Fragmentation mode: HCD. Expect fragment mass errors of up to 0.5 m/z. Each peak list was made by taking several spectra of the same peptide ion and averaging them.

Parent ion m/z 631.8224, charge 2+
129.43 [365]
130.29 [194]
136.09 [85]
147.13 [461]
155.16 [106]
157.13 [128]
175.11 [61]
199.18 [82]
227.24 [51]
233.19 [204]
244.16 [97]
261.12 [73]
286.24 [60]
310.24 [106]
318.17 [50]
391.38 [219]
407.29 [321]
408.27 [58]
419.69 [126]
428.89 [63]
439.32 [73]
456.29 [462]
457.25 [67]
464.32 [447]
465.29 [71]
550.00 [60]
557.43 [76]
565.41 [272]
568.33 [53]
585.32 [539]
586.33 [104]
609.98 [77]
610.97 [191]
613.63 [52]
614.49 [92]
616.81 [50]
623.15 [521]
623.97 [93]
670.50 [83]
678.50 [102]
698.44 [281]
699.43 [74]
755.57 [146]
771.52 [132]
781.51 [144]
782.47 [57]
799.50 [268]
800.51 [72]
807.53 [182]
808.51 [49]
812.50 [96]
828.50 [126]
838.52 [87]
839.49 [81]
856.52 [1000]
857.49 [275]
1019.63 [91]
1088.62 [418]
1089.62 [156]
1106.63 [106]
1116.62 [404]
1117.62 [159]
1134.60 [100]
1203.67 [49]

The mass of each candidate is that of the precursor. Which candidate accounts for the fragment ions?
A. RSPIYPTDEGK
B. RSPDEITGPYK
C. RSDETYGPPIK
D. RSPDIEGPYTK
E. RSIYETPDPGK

The answer is B, RSPDEITGPYK. How many b and y ions does each candidate match? 7 for A, 17 for B, 5 for C, 10 for D and 6 for E.

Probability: 99%
Peaks accounted for: {"136.09": "immonium Y", "147.13": "y1", "227.24": "b2-NH3", "244.16": "b2", "310.24": "y2", "407.29": "y3", "408.27": "y3+i", "428.89": "b8^2", "439.32": "b4-NH3", "456.29": "b4", "457.25": "b4+i", "464.32": "y4", "465.29": "y4+i", "557.43": "a5", "565.41": "y5", "568.33": "b5-NH3", "585.32": "b5", "586.33": "b5+i", "623.15": "p-H2O^2", "678.50": "y6", "698.44": "b6", "699.43": "b6+i", "771.52": "a7", "781.51": "b7-H2O", "799.50": "b7", "800.51": "b7+i", "807.53": "y7", "808.51": "y7+i", "828.50": "a8", "838.52": "b8-H2O", "856.52": "b8", "857.49": "b8+i", "1019.63": "y9", "1088.62": "a10 or y10-H2O", "1106.63": "y10", "1116.62": "b10", "1117.62": "b10+i"}